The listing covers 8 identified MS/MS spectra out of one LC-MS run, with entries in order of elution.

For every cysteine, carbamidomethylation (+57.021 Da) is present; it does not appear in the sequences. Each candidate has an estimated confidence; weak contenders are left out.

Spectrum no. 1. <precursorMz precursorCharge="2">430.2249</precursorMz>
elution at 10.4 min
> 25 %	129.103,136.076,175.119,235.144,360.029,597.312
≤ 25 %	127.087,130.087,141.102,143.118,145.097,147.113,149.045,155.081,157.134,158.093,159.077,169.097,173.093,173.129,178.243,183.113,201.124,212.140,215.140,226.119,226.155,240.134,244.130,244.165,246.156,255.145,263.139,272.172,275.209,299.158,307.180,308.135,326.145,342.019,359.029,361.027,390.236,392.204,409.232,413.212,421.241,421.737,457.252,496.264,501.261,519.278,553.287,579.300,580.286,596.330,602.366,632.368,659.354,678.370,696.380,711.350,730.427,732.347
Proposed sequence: YVTSHPR (high, 99%)
Matched intensity: 57%
Measured neutral mass: 858.435 Da
Matched peaks: immonium Y (136.076); y1-NH3 (158.093); int(VT-CO) (173.129); y1 (175.119); int(VT-H2O) (183.113); int(VT) (201.124); a2 (235.144); y2-NH3 (255.145); b2 (263.139); y2 (272.172); y5²⁺ (299.158); int(TSH-H2O) (308.135); int(TSH) (326.145); y3-NH3 (392.204); y3 (409.232); y4 (496.264); y5-H2O (579.300); y5-NH3 (580.286); y5 (597.312); y6-H2O (678.370); y6 (696.380)

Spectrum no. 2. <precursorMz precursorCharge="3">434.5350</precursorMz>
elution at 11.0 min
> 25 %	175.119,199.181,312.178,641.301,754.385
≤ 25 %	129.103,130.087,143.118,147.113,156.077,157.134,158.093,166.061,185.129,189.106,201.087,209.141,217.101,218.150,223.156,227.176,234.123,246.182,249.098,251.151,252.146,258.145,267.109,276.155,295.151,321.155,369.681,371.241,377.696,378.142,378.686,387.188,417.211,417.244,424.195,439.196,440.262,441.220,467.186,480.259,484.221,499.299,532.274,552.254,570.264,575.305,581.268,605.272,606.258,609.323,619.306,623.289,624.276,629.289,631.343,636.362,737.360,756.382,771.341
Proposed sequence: M(ox)TDTSNHPNIR (fairly high, 90%)
Matched intensity: 9%
Measured neutral mass: 1300.583 Da
Matched peaks: y1-NH3 (158.093); y1 (175.119); y4 (499.299); y5 (636.362)

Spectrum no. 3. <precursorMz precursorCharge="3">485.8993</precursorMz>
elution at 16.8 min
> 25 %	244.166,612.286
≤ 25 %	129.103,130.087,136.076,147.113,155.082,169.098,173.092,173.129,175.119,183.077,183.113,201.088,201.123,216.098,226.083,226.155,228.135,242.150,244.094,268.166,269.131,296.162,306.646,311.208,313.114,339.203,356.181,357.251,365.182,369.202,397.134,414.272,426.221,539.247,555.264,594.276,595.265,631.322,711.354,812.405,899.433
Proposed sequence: EALNESTVGEGGHR (high, 99%)
Matched intensity: 34%
Measured neutral mass: 1454.676 Da
Matched peaks: a2 (173.092); y1 (175.119); b2-H2O (183.077); b2 (201.088); int(GEG-H2O) (226.083); int(GEG) (244.094); y5-H2O²⁺ (269.131); b3-H2O (296.162); y6²⁺ (306.646); y7²⁺ (356.181); y3 (369.202); y4 (426.221); b5-H2O (539.247); y5 (555.264); y6-H2O (594.276); y6-NH3 (595.265); y6 (612.286); y7 (711.354); y8 (812.405); y9 (899.433)

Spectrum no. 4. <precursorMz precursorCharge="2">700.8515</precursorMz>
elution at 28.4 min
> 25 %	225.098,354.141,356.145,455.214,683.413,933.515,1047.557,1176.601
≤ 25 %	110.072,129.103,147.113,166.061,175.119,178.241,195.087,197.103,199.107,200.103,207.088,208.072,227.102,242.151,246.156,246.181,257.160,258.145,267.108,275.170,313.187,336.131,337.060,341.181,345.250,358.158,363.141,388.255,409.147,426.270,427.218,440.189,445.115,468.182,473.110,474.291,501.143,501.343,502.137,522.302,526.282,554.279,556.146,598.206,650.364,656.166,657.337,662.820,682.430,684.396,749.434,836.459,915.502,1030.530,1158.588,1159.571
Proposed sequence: SHENPSVQALYR (high, 99%)
Matched intensity: 53%
Measured neutral mass: 1399.688 Da
Matched peaks: immonium H (110.072); y1 (175.119); a2 (197.103); int(QA) (200.103); b2-H2O (207.088); b2 (225.098); int(HE) (267.108); int(QAL) (313.187); b3-H2O (336.131); b3 (354.141); a4 (440.189); b4 (468.182); y4 (522.302); y5 (650.364); y11²⁺ (657.337); y6 (749.434); y7 (836.459); y8-H2O (915.502); y8 (933.515); y9-NH3 (1030.530); y9 (1047.557); y10-H2O (1158.588); y10-NH3 (1159.571); y10 (1176.601)

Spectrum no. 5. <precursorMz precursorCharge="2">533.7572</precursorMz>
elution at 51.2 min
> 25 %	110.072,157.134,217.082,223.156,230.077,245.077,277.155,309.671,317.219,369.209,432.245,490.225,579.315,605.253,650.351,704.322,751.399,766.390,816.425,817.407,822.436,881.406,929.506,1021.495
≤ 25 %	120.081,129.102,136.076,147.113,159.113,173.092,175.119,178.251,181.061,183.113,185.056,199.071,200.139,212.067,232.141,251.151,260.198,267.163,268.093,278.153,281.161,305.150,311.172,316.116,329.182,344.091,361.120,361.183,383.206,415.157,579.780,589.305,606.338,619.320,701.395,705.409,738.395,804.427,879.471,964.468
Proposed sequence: DEATAFDGLK (high, 99%)
Matched intensity: 33%
Source protein: Phosphoribosylaminoimidazole-succinocarboxamide synthase (purC, Q2RGU2)
Measured neutral mass: 1065.500 Da
Matched peaks: immonium F (120.081); y1-H2O (129.102); y1 (147.113); a2 (217.082); b2 (245.077); y2 (260.198); b3 (316.116); y3 (317.219); y4 (432.245); y5 (579.315); y6 (650.351); y7 (751.399); y8-H2O (804.427); y8 (822.436)
Apparently also in the isolation window: QVLTHGFLVDEEGR, charge 3, m/z 533.94; its peaks: y1 (175.119); y2 (232.141); y3 (361.183); y4 (490.225); y5 (605.253); y6 (704.322); y7 (817.407); y8 (964.468); y9 (1021.495)

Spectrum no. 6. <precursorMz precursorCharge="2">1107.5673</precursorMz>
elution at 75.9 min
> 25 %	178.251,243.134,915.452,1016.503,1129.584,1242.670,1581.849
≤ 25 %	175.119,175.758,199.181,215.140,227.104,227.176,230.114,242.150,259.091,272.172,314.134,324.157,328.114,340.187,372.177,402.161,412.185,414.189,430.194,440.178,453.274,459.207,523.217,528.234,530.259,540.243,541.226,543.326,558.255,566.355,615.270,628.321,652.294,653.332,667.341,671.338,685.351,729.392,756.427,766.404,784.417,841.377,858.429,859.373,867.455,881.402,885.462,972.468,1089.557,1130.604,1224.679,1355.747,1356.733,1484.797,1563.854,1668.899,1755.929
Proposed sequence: IEESSSPEIIITGEGEGTIPR (high, 99%)
Matched intensity: 70%
Measured neutral mass: 2213.120 Da
Matched peaks: y1 (175.119); int(II-CO) (199.181); a2 (215.140); int(PE) (227.104); int(II) (227.176); b2 (243.134); int(EE) (259.091); y2 (272.172); int(SPE) (314.134); int(PEI) (340.187); b3 (372.177); int(PEII) (453.274); b4 (459.207); b5-H2O (528.234); y5 (543.326); int(PEIII) (566.355); b6-H2O (615.270); y7 (729.392); y8 (858.429); b8 (859.373); y9 (915.452); y10 (1016.503); y11 (1129.584); y12 (1242.670); y13 (1355.747); y14 (1484.797); y15-H2O (1563.854); y15 (1581.849); y16 (1668.899); y17 (1755.929)

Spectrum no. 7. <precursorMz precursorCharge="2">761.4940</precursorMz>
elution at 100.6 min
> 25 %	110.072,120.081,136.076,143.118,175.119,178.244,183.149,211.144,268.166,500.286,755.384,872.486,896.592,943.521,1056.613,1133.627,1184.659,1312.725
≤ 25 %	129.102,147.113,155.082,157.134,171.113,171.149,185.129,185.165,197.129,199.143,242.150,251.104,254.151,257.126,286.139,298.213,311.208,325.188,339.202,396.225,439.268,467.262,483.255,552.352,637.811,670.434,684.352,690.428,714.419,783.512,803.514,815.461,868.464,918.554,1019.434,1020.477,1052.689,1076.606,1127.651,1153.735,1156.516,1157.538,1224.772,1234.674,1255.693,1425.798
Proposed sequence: VVVATGVLIAPLLTR (fairly high, 90%)
Matched intensity: 14%
Measured neutral mass: 1520.973 Da
Matched peaks: a2 (171.149); y1 (175.119); b2 (199.143); b3 (298.213); y6 (670.434); y7 (783.512); y8 (896.592); y10 (1052.689); y11 (1153.735); y12 (1224.772)

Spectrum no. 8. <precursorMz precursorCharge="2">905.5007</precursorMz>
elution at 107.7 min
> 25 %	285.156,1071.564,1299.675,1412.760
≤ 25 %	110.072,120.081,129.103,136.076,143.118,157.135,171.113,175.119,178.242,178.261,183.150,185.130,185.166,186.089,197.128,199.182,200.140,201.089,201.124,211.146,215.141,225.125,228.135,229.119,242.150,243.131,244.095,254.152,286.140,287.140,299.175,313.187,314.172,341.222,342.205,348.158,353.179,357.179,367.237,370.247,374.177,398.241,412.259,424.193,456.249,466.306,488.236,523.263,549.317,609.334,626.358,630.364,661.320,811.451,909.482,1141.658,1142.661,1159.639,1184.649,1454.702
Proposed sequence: VANILDIPYYVLNFR (high, 99%)
Matched intensity: 60%
Measured neutral mass: 1808.987 Da
Matched peaks: immonium F (120.081); immonium Y (136.076); a2 (143.118); b2 (171.113); y1 (175.119); int(IP-CO) (183.150); int(AN) (186.089); int(NI-CO) (200.140); int(LD-CO) (201.124); int(IP) (211.146); int(NI) (228.135); int(LD) (229.119); b3 (285.156); int(ILD) (342.205); a4 (370.247); b4 (398.241); int(ANIL) (412.259); int(NILD) (456.249); y4 (549.317); b6 (626.358); y6 (811.451); y8 (1071.564); y9 (1184.649); y10 (1299.675); y11 (1412.760)

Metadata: The sample is from Moorella thermoacetica ATCC 39073. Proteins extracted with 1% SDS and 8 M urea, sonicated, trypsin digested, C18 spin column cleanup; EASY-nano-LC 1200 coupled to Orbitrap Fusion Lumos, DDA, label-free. Sample details: strain: ATCC 39073. Proteolysis was carried out with trypsin. How were the spectra acquired? On Orbitrap Fusion Lumos, using HCD.